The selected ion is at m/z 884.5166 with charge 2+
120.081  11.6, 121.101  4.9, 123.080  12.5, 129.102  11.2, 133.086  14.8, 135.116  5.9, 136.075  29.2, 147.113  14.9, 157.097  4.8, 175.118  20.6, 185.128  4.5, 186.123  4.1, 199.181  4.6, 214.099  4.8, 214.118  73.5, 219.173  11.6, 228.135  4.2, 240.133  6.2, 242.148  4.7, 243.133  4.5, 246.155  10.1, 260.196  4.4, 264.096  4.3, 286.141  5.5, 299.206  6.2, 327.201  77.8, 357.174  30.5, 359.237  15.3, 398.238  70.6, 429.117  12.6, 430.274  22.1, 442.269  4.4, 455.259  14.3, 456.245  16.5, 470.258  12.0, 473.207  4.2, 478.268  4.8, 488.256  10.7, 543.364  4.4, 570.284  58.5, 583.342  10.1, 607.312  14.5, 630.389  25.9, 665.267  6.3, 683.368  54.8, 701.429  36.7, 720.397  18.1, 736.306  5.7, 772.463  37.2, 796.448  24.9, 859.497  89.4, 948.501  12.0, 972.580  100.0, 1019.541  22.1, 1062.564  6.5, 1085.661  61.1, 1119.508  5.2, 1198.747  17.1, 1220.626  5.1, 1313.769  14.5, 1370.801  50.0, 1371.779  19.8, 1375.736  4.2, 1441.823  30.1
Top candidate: [Carbamyl]-AVLAGDLILSAASIALAR
Estimated probability: 99%
Could also be: none found
Modified residues: carbamylation on the N-terminus | Protein: All trans-polyprenyl-diphosphate synthase PDSS1 (PDSS1, Q5T2R2) | Position in protein: 204-221 | Protein's organism: Homo sapiens | Stretches of unproven order: A1-V2
Fragment assignments:
175.118: y1
185.128: LA internal
186.123: a2
214.118: b2
242.148: LAG internal
246.155: y2
286.141: GDL internal
299.206: a3
327.201: b3
357.174: LAGD internal
359.237: y3
398.238: b4
430.274: y4
455.259: b5
543.364: y5
570.284: b6
630.389: y6
683.368: b7
701.429: y7
772.463: y8
796.448: b8
859.497: y9
972.580: y10
1085.661: y11
1198.747: y12
1313.769: y13
1370.801: y14
1441.823: y15

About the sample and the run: The origin of the sample is Homo sapiens. The sample: run type: fraction series; strain: HEK293; material: cells; dose: 1 mg peptide; fraction: 01. Cleaved with trypsin. Fragmentation was done with HCD.